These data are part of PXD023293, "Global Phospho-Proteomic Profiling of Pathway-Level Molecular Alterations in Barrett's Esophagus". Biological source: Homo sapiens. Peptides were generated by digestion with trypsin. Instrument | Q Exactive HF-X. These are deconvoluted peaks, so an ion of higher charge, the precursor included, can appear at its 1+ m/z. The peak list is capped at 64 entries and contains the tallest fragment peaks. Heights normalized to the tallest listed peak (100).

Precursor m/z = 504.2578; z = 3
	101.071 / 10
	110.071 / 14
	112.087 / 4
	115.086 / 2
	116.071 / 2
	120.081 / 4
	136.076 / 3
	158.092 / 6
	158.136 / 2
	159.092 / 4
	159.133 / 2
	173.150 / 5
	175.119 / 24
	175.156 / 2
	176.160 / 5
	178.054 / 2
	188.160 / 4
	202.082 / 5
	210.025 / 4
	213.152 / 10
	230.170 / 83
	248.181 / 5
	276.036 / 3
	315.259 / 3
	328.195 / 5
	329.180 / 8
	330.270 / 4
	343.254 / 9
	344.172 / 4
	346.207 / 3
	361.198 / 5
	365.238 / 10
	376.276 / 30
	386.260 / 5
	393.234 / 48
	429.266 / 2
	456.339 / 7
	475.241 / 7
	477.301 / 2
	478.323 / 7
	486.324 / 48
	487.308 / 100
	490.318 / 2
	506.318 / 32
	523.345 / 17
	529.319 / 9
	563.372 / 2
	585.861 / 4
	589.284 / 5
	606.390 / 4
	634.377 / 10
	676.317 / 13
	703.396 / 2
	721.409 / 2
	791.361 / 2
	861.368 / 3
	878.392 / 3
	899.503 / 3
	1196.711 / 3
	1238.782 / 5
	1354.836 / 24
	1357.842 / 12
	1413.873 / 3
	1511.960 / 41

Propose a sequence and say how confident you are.
(tmt)-YLQSNSNNWR
P(correct): 0.99

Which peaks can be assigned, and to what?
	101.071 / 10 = Imm-Q
	110.071 / 14 = ?
	112.087 / 4 = Imm-R-NH3
	115.086 / 2 = ?
	116.071 / 2 = ?
	120.081 / 4 = ?
	136.076 / 3 = Imm-Y
	158.092 / 6 = y1-NH3
	158.136 / 2 = ?
	159.092 / 4 = Imm-W
	159.133 / 2 = ?
	173.150 / 5 = ?
	175.119 / 24 = y1
	175.156 / 2 = ?
	176.160 / 5 = ?
	178.054 / 2 = ?
	188.160 / 4 = ?
	202.082 / 5 = ?
	210.025 / 4 = ?
	213.152 / 10 = ?
	230.170 / 83 = cleaved tag
	248.181 / 5 = ?
	276.036 / 3 = ?
	315.259 / 3 = ?
	328.195 / 5 = ?
	329.180 / 8 = int. LQS
	330.270 / 4 = ?
	343.254 / 9 = ?
	344.172 / 4 = y2-NH3
	346.207 / 3 = ?
	361.198 / 5 = y2
	365.238 / 10 = a1
	376.276 / 30 = ?
	386.260 / 5 = ?
	393.234 / 48 = b1
	429.266 / 2 = ?
	456.339 / 7 = ?
	475.241 / 7 = y3
	477.301 / 2 = ?
	478.323 / 7 = a2
	486.324 / 48 = ?
	487.308 / 100 = ?
	490.318 / 2 = ?
	506.318 / 32 = b2
	523.345 / 17 = ?
	529.319 / 9 = ?
	563.372 / 2 = ?
	585.861 / 4 = ?
	589.284 / 5 = y4
	606.390 / 4 = ?
	634.377 / 10 = b3
	676.317 / 13 = y5
	703.396 / 2 = b4-H2O
	721.409 / 2 = b4
	791.361 / 2 = ?
	861.368 / 3 = ?
	878.392 / 3 = ?
	899.503 / 3 = ?
	1196.711 / 3 = ?
	1238.782 / 5 = ?
	1354.836 / 24 = ?
	1357.842 / 12 = ?
	1413.873 / 3 = ?
	1511.960 / 41 = ?

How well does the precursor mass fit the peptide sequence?
Theory gives m/z 504.2582; the error is then -0.8 ppm.